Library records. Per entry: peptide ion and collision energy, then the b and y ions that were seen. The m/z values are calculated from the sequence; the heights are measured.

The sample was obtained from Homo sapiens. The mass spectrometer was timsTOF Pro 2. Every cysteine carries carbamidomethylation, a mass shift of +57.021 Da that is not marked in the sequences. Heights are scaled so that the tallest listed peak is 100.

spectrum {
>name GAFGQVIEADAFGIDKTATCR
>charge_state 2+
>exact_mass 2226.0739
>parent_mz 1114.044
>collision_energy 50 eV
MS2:
333.156 : 72% "b4"
461.214 : 35% "b5"
507.234 : 18% "y4"
560.283 : 37% "b6"
608.282 : 53% "y5"
673.367 : 18% "b7"
736.377 : 18% "y6"
802.409 : 53% "b8"
851.404 : 100% "y7"
873.446 : 75% "b9"
964.488 : 93% "y8"
988.473 : 35% "b10"
1059.510 : 17% "b11"
1168.578 : 45% "y10"
1239.615 : 18% "y11"
1425.679 : 48% "y13"
1554.722 : 17% "y14"
1667.806 : 40% "y15"
}

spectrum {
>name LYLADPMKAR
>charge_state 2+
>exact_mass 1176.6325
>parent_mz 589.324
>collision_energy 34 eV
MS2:
277.155 : 31% "b2"
374.251 : 63% "y3"
602.344 : 100% "y5"
717.371 : 15% "y6"
788.408 : 75% "y7"
901.492 : 28% "y8"
}

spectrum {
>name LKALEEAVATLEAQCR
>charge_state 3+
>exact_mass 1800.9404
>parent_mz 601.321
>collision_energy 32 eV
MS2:
378.219 : 36% "b7(2+)"
463.208 : 62% "y3"
534.245 : 59% "y4"
663.288 : 100% "y5"
684.393 : 12% "b6"
755.430 : 59% "b7"
776.372 : 33% "y6"
854.498 : 16% "b8"
877.420 : 36% "y7"
948.457 : 35% "y8"
1026.583 : 14% "b10"
1047.525 : 54% "y9"
}

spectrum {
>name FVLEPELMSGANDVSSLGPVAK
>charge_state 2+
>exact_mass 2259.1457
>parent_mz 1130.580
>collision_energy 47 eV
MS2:
247.144 : 37% "b2"
360.228 : 47% "b3"
414.271 : 75% "y4"
489.271 : 52% "b4"
584.377 : 14% "y6"
586.324 : 100% "b5"
671.409 : 55% "y7"
758.441 : 34% "y8"
828.450 : 14% "b7"
857.509 : 32% "y9"
959.491 : 30% "b8"
1046.523 : 78% "b9"
1214.638 : 14% "y13"
1301.670 : 56% "y14"
1432.710 : 60% "y15"
1502.720 : 34% "b14"
1674.837 : 40% "y17"
}

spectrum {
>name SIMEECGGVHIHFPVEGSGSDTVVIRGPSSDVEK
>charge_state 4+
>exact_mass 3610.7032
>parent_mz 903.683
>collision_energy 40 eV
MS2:
332.164 : 56% "b3"
375.224 : 79% "y3"
461.206 : 35% "b4"
490.251 : 100% "y4"
590.249 : 45% "b5"
643.359 : 35% "y12(2+)"
675.800 : 16% "b12(2+)"
749.334 : 61% "b13(2+)"
751.396 : 13% "y14(2+)"
797.861 : 57% "b14(2+)"
864.323 : 32% "b8"
895.450 : 28% "y18(2+)"
911.916 : 13% "b16(2+)"
959.971 : 29% "y19(2+)"
1009.505 : 29% "y20(2+)"
1058.032 : 79% "y21(2+)"
1113.483 : 36% "b21(2+)"
1131.566 : 39% "y22(2+)"
1164.007 : 45% "b22(2+)"
1200.095 : 32% "y23(2+)"
1285.711 : 28% "y12"
1497.661 : 15% "b13"
}

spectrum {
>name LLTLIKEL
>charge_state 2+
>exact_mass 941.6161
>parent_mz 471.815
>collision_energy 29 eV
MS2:
227.175 : 39% "b2"
328.223 : 86% "b3"
389.239 : 92% "y3"
441.307 : 30% "b4"
502.324 : 69% "y4"
615.408 : 26% "y5"
716.455 : 100% "y6"
811.529 : 36% "b7"
}

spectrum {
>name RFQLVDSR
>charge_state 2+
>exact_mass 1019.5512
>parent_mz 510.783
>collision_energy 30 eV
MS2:
262.151 : 100% "y2"
304.177 : 32% "b2"
432.235 : 70% "b3"
545.319 : 43% "b4"
589.330 : 44% "y5"
644.388 : 78% "b5"
717.389 : 30% "y6"
759.415 : 64% "b6"
}

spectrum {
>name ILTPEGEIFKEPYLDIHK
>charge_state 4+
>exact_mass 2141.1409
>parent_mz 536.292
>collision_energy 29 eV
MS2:
397.256 : 98% "y3"
443.245 : 96% "y7(2+)"
512.283 : 84% "y4"
625.367 : 22% "y5"
788.430 : 100% "y6"
885.483 : 53% "y7"
1289.689 : 53% "y10"
}

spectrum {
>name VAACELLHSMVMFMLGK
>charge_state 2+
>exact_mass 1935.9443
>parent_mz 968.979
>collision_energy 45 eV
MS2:
204.134 : 27% "y2"
317.218 : 16% "y3"
402.181 : 25% "b4"
448.259 : 27% "y4"
531.223 : 29% "b5"
595.327 : 100% "y5"
644.307 : 49% "b6"
726.368 : 16% "y6"
757.391 : 30% "b7"
894.450 : 32% "b8"
981.482 : 53% "b9"
1043.509 : 61% "y9"
1112.523 : 28% "b10"
1180.568 : 32% "y10"
1211.591 : 35% "b11"
1293.652 : 70% "y11"
1342.632 : 43% "b12"
1406.736 : 28% "y12"
1489.700 : 29% "b13"
1535.778 : 53% "y13"
1620.740 : 30% "b14"
}